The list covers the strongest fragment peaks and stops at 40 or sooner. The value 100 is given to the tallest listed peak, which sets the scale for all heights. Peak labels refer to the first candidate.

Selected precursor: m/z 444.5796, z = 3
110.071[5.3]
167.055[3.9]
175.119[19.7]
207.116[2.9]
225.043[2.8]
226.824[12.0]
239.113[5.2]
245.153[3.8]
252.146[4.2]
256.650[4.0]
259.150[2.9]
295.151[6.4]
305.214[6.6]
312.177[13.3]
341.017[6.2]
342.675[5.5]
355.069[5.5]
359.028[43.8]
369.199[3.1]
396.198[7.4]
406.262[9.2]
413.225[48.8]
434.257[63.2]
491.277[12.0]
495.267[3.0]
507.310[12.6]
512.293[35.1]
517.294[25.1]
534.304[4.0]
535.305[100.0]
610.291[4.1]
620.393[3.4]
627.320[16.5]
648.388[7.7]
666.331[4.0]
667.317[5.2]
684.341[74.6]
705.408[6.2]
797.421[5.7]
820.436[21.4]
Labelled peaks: {"imm(H)": 110.071, "y1+": 175.119, "y3++": 207.116, "internal TH": 239.113, "y4++": 256.650, "y2-NH3+": 295.151, "intact tag": 305.214, "y2+": 312.177, "y6++": 342.675, "y3-NH3+": 396.198, "a1+": 406.262, "y3+": 413.225, "b1+": 434.257, "y4-NH3+": 495.267, "a2+": 507.310, "y4+": 512.293, "b2-H2O+": 517.294, "b2+": 535.305, "y5-NH3+": 610.291, "a3+": 620.393, "y5+": 627.320, "b3+": 648.388, "y6-H2O+": 666.331, "y6-NH3+": 667.317, "y6+": 684.341, "b4+": 705.408, "y7+": 797.421, "b5+": 820.436}
ID: [TMTpro]-ETLGDVTHR
Confidence in the match: high
Modified residues: a TMTpro tag on the N-terminus | Calculated mass: 1330.7166 Da | Precursor mass error: +0.3 ppm | Bond coverage: 8 of 8 | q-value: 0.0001 | Measured neutral mass: 1330.717 Da

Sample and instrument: Enzymatic digestion was performed using trypsin. Mass spectrometer: Orbitrap Fusion Lumos.